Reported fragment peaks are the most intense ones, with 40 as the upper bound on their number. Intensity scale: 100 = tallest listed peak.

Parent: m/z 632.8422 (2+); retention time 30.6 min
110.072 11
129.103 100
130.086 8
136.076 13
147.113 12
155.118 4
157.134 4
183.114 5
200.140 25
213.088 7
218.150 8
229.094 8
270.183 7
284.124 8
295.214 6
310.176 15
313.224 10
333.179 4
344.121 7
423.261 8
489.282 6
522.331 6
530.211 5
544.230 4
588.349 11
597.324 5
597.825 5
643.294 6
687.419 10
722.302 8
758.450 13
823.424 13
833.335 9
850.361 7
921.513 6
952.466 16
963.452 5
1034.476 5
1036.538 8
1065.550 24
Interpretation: AKIEADDVLYK
Confidence: 0.99
Lower-ranked matches: none
Molecular formula: C57H93N13O19 | Share of listed intensity explained: 61% | Bond coverage: 8 of 10 | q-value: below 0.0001 | Protein: NAD(P)-binding domain-containing protein (FUG_LOCUS257620, A0A2H3FI94) | Taxon: Gibberella zeae | Precursor neutral mass: 1263.670 Da | Order not fixed by the main ion series: A5-D7
Peaks accounted for: 129.10 -> y(1)-H2O, 130.09 -> y(1)-NH3, 136.08 -> immonium Y, 147.11 -> y(1), 183.11 -> b(2)-NH3, 200.14 -> b(2), 295.21 -> b(3)-H2O, 310.18 -> y(2), 313.22 -> b(3), 423.26 -> y(3), 522.33 -> y(4), 597.32 -> y(10) 2+, 597.83 -> y(10) 2+ isotope, 823.42 -> y(7), 952.47 -> y(8), 1065.55 -> y(9)
Probably mixed in: ETALQEEMDAK, 2+, precursor 632.79. Ions: 218.15 -> y(2), 333.18 -> y(3), 722.30 -> y(6), 850.36 -> y(7), 963.45 -> y(8)

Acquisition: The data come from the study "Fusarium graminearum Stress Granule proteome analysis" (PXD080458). The sample was prepared from Fusarium graminearum. Sample details: extract: stress granule-enriched fraction. The protein sample was treated with trypsin for digestion. Recorded on Q Exactive.